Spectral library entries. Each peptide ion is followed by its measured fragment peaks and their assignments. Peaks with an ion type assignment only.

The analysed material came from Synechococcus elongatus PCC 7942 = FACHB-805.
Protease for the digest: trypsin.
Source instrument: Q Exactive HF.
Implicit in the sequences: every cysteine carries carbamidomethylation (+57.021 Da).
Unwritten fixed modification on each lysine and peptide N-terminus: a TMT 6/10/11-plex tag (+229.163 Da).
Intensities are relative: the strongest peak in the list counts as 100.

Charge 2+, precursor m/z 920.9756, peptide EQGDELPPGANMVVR
175.119 14 y1
230.170 100 intact tag
323.172 3 internal PPGA
331.218 7 a1
359.213 11 b1
437.215 4 internal PPGAN
487.272 4 b2
568.255 3 internal PPGANM
659.320 14 b4
760.367 4 a5
788.363 16 b5
843.451 3 y8
873.452 3 a6
901.447 15 b6
912.470 2 p-NH3++
923.478 4 y9-NH3
940.504 15 y9
1053.589 4 y10
1182.631 5 y11
Match confidence: 99%